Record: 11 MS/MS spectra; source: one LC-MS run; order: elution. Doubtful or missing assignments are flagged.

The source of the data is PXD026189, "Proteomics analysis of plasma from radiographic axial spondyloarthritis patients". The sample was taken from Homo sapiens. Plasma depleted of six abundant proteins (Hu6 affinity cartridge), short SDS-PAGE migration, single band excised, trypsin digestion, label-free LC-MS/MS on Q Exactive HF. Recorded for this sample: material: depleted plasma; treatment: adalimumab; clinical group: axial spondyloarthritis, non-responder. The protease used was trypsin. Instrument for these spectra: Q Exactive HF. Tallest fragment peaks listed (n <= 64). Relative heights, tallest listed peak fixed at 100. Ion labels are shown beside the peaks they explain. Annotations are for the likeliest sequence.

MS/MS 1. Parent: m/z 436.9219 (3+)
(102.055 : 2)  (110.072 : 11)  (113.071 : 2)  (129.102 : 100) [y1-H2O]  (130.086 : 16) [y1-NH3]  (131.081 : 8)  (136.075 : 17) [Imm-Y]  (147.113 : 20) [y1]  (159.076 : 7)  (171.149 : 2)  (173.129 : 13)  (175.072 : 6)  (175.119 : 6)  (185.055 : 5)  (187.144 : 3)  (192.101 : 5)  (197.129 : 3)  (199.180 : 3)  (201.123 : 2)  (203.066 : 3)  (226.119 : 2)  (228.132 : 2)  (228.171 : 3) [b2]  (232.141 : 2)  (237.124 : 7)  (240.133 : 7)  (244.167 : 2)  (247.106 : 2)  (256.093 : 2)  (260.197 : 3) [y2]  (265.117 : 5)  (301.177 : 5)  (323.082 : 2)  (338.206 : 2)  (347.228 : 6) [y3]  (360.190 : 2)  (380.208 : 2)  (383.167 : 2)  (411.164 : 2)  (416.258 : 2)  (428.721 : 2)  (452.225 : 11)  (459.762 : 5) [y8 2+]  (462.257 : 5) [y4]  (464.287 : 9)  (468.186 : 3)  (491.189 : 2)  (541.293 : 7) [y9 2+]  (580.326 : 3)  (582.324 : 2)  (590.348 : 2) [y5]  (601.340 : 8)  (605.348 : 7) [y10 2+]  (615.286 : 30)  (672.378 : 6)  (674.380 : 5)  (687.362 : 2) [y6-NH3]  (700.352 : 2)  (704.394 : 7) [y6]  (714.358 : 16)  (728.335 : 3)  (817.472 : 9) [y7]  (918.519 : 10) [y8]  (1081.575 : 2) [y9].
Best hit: VKYTLNKN[+0.9840]SLK, probability 0.99
Bonds covered: 10 of 10
Protein match: Apolipoprotein B-100 (APOB, P04114)
Location: 1285-1295
Species: Homo sapiens
Observed mass: 1307.744 Da
Order not shown by the fragments: none

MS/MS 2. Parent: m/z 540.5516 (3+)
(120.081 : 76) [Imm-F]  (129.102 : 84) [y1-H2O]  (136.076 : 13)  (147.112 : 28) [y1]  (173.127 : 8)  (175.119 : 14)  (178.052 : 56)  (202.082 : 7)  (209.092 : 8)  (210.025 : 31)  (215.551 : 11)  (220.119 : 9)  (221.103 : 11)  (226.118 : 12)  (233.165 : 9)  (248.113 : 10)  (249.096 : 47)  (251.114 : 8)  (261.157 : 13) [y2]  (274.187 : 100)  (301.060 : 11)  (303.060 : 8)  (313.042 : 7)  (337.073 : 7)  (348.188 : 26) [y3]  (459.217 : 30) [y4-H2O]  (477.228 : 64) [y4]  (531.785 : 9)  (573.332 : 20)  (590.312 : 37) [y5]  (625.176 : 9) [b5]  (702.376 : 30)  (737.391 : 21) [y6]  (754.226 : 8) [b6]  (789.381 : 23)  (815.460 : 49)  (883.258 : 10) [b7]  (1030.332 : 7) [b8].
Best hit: VNKDDEEFIESNK, carrying an iron(III) ion in place of three protons (+52.911 Da) at an undetermined site, probability 0.90
Protein match: Ceruloplasmin (CP, P00450)
Location: 945-957
Species: Homo sapiens
Observed mass: 1618.633 Da

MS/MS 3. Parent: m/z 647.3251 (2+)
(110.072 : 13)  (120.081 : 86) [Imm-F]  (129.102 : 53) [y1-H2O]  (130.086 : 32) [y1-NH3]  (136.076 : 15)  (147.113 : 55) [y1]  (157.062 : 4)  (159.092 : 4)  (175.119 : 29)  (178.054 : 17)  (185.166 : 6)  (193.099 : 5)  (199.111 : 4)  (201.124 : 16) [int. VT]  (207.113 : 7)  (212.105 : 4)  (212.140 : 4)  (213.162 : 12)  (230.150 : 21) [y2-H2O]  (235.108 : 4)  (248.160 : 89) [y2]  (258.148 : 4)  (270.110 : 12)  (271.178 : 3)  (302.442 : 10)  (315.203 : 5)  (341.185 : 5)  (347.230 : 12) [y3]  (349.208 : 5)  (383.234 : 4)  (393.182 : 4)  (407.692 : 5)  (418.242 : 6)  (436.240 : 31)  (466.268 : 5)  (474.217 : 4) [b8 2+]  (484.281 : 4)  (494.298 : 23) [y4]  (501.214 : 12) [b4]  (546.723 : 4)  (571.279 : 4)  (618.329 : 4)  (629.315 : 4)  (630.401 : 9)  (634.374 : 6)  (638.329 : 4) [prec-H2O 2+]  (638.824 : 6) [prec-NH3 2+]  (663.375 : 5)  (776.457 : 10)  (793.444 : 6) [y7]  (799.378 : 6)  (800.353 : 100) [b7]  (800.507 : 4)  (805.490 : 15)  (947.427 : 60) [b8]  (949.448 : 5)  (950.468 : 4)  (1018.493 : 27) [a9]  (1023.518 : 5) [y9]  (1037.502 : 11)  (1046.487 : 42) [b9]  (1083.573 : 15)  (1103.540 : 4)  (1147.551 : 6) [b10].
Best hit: NRN[+0.9840]N[+0.9840]ALDFVTK, probability 0.40 or N[+0.9840]RNN[+0.9840]ALDFVTK, probability 0.40 or N[+0.9840]RN[+0.9840]NALDFVTK, probability 0.20
Protein match: Apolipoprotein B-100 (APOB, P04114)
Location: 3211-3221
Species: Homo sapiens
Observed mass: 1292.636 Da

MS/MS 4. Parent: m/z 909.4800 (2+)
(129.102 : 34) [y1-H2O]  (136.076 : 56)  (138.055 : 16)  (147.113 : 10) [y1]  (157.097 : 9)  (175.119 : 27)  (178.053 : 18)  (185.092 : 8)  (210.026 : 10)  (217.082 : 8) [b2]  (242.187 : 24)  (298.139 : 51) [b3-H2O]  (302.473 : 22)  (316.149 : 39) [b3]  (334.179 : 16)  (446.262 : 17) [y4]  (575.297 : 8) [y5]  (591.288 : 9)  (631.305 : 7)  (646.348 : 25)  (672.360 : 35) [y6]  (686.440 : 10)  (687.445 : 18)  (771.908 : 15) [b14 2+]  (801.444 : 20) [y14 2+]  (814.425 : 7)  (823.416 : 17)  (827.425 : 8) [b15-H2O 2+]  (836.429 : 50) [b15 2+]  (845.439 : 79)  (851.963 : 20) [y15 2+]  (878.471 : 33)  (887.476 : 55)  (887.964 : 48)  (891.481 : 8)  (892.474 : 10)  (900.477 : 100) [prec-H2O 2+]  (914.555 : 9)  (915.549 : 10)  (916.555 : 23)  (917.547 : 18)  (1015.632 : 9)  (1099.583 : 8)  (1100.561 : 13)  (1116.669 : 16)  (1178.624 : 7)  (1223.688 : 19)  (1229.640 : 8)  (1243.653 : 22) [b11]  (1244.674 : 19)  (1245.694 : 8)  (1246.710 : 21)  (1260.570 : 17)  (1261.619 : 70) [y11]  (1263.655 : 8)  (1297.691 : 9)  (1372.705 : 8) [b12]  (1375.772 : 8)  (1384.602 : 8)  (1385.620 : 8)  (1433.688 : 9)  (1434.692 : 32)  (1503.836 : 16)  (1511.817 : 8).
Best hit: DTVIKPLLVEPEGLEK with a calcium ion in place of two protons (+37.947 Da); the site is not settled, probability 0.90
Protein match: Alpha-2-macroglobulin (A2M, P01023)
Location: 897-912
Species: Homo sapiens
Observed mass: 1816.945 Da

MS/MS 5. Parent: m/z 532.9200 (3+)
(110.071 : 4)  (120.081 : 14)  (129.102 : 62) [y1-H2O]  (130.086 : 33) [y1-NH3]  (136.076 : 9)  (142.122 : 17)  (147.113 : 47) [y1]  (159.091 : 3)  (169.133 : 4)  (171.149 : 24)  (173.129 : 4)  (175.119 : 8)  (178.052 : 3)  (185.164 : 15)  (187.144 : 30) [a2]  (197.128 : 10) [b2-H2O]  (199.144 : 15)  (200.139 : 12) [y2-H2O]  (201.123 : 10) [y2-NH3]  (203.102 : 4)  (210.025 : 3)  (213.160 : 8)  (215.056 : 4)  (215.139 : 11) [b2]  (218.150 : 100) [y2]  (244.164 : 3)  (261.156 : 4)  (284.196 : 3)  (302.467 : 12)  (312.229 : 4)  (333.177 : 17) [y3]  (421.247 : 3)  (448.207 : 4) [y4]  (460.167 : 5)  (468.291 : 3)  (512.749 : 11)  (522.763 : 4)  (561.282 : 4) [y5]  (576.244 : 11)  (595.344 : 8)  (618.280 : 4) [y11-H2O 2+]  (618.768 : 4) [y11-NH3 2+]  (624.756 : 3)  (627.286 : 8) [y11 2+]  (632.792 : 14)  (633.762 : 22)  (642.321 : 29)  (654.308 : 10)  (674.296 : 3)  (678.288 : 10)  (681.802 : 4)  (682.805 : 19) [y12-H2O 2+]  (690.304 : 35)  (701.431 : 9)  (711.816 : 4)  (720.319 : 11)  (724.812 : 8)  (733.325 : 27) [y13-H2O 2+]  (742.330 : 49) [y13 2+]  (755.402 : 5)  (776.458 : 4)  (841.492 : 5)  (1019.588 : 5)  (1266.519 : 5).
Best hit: ITENDIQIALDDAK + a calcium ion in place of two protons (+37.947 Da) (site open), probability 0.90
Protein match: Apolipoprotein B-100 (APOB, P04114)
Location: 2151-2164
Species: Homo sapiens
Observed mass: 1595.738 Da

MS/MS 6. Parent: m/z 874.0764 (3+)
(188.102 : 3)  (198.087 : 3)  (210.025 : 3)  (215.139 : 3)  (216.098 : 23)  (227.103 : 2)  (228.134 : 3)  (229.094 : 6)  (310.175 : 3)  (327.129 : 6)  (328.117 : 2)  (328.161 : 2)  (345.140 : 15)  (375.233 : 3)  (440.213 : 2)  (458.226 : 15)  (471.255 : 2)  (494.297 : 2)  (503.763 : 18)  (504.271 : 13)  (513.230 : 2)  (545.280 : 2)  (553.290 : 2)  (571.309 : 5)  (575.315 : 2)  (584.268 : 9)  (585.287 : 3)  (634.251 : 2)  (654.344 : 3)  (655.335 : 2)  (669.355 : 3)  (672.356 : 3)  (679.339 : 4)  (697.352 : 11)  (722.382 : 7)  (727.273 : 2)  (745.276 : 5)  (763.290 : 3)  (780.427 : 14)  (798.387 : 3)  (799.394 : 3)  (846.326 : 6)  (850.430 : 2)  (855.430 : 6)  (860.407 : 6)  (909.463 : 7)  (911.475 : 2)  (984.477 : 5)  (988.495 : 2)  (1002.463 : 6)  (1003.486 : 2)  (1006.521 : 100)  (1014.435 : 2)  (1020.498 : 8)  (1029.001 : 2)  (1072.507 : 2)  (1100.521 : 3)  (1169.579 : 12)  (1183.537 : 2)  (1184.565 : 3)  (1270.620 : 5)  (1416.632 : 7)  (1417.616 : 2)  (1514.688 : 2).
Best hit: unassigned
Observed mass: 2619.207 Da

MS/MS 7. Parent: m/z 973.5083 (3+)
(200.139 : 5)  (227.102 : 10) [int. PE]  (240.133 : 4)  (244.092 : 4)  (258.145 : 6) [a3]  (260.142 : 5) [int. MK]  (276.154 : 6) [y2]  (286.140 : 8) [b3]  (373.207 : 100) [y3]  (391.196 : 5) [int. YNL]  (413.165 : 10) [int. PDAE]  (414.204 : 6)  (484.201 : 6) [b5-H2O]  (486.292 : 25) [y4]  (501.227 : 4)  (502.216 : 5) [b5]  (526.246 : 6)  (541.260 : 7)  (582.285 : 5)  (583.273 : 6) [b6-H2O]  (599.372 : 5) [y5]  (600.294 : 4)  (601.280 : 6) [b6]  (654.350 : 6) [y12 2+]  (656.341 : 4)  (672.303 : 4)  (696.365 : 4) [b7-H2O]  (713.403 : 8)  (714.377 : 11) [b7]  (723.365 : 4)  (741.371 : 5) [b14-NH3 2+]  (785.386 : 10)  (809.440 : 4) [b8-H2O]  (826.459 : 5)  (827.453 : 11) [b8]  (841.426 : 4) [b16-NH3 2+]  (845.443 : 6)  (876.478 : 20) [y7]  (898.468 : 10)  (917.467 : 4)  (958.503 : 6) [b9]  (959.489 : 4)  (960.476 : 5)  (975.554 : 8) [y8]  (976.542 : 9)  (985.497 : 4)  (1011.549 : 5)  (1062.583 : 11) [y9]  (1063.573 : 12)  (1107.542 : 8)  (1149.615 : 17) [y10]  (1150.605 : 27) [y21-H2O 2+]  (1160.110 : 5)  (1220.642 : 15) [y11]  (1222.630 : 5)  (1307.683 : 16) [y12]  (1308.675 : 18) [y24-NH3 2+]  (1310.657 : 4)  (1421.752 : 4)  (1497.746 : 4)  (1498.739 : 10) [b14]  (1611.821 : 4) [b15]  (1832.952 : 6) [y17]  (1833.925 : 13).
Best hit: AVDQ[+0.9840]SVLLMKPDAELSASSVYNLLPEK, probability 0.40
Observed mass: 2917.503 Da

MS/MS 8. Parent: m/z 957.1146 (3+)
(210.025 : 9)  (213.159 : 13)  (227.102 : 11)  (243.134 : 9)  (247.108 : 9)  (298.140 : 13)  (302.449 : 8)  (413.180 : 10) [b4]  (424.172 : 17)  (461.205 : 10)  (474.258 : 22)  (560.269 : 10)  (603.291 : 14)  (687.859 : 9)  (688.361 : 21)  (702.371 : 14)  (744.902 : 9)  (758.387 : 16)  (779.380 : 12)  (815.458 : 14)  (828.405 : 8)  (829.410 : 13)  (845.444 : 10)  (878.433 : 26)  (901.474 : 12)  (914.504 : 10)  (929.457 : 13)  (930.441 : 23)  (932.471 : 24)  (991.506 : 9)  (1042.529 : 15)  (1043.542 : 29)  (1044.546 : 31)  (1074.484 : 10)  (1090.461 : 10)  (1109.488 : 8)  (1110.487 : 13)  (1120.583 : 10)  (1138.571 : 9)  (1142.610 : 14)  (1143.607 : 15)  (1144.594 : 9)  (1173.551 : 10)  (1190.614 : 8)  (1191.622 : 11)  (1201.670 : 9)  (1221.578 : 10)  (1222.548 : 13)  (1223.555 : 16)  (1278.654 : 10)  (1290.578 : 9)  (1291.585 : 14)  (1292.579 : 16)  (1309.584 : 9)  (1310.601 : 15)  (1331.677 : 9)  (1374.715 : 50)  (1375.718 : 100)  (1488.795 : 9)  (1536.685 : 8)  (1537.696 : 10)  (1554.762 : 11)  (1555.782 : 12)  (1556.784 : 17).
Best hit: STSHSGQDTEEAGSSM[+15.9949]STLERSLAARR via the M+2 peak, probability 0.50
Observed mass: 2868.322 Da (M+2 peak)

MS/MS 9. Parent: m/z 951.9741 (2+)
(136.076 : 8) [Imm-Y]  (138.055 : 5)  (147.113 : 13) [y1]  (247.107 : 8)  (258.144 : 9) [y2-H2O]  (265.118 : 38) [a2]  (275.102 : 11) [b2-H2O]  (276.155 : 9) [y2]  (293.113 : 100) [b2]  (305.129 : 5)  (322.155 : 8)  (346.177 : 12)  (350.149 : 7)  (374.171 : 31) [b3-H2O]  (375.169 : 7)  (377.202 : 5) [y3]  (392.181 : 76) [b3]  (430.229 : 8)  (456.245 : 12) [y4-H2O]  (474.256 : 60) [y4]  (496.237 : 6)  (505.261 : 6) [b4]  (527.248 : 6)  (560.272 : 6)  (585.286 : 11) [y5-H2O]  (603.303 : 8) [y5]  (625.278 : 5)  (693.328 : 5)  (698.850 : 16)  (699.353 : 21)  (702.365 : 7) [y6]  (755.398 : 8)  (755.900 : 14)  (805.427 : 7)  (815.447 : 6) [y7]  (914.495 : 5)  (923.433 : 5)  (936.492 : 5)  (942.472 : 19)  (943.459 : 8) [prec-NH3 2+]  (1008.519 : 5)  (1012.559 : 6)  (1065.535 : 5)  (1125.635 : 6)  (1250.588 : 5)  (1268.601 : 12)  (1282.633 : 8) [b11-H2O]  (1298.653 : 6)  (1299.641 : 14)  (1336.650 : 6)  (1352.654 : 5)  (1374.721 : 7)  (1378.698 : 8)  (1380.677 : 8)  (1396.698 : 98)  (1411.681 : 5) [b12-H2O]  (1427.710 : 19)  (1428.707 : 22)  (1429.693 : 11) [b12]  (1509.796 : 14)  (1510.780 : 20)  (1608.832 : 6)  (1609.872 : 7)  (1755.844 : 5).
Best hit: EYVLPSFEVIVEPTEK + an aluminium ion in place of three protons (+23.958 Da) (site open), probability 0.90
Protein match: Complement C3 (C3, P01024)
Location: 226-241
Species: Homo sapiens
Observed mass: 1901.934 Da

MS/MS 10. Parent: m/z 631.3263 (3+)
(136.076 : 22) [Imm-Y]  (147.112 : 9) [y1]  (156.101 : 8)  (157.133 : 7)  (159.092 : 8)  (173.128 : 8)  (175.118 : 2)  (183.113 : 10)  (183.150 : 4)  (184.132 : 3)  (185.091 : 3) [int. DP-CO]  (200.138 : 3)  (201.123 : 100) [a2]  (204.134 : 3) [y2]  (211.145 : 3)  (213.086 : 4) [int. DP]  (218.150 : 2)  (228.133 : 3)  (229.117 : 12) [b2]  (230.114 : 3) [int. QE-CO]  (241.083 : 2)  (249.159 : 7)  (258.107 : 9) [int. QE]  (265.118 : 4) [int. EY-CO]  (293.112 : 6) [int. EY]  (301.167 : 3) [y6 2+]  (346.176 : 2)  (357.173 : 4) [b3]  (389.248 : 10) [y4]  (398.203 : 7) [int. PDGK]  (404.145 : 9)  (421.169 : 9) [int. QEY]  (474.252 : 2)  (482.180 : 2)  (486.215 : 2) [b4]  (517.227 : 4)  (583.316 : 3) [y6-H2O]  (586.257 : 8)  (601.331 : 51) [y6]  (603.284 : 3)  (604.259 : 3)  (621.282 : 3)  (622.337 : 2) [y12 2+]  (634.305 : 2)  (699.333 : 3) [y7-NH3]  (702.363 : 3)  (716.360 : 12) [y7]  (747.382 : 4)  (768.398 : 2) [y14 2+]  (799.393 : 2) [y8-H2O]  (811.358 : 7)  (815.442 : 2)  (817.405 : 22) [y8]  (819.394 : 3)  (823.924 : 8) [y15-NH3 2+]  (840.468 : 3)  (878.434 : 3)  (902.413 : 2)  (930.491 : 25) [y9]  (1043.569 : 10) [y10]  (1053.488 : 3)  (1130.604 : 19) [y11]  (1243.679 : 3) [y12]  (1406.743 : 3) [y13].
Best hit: N[+0.9840]IQEYLSILTDPDGKGK, probability 0.80 or NIQ[+0.9840]EYLSILTDPDGKGK, probability 0.15
Protein match: Apolipoprotein B-100 (APOB, P04114)
Location: 4447-4463
Species: Homo sapiens
Observed mass: 1890.957 Da

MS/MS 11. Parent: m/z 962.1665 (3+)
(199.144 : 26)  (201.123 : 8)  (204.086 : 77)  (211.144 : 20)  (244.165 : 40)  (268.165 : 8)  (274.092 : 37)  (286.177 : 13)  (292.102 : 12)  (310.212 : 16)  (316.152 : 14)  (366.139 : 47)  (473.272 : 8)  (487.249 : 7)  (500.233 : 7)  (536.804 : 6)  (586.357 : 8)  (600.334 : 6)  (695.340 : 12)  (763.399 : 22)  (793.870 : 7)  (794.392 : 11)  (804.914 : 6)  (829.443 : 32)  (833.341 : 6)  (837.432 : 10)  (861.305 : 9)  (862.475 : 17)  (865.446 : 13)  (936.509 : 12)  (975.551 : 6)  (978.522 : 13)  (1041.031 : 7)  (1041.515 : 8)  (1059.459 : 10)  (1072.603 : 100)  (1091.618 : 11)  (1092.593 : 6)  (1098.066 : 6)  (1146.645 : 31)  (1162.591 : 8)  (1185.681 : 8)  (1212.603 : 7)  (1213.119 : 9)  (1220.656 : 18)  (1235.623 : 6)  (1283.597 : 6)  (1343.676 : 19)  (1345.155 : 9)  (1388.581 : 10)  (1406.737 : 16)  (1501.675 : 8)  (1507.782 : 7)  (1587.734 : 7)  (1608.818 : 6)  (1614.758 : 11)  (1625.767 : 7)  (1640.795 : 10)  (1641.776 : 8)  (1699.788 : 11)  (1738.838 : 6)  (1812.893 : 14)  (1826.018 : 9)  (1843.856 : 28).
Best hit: unidentified
Observed mass: 2883.478 Da